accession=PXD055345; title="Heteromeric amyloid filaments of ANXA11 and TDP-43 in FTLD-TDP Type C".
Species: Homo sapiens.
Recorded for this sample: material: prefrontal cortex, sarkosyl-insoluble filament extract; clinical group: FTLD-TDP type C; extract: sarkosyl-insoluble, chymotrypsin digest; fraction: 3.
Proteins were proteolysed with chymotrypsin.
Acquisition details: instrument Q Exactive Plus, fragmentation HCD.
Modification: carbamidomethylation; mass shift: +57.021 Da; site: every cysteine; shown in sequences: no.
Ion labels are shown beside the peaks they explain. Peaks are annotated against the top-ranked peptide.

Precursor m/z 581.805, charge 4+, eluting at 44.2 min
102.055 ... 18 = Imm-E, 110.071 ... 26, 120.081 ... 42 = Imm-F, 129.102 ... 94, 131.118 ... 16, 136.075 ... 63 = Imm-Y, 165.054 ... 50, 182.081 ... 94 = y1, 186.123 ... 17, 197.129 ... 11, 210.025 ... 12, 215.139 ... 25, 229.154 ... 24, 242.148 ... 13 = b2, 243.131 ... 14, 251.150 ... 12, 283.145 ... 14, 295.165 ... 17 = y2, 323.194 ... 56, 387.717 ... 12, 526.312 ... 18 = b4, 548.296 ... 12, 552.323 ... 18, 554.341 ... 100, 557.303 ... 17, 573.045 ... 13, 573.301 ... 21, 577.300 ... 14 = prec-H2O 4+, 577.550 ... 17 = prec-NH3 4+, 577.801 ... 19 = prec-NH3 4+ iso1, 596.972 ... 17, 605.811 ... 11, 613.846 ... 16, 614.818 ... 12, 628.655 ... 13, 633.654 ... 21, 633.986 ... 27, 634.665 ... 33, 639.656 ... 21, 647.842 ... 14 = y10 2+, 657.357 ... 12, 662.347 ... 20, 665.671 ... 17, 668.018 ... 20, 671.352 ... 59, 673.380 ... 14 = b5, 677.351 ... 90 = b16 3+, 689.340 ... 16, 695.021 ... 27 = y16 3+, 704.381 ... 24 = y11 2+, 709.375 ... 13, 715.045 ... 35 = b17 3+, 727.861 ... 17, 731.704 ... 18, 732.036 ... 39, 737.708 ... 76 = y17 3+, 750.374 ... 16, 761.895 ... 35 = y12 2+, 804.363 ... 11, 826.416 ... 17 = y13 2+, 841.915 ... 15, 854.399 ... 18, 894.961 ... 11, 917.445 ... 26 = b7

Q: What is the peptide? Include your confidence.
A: IQRQFEDLNRNKETKEIY (secure)

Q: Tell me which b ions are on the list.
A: b2, b4, b5, b7, b16 and b17.

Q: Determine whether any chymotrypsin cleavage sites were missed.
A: 2: after F5 and L8.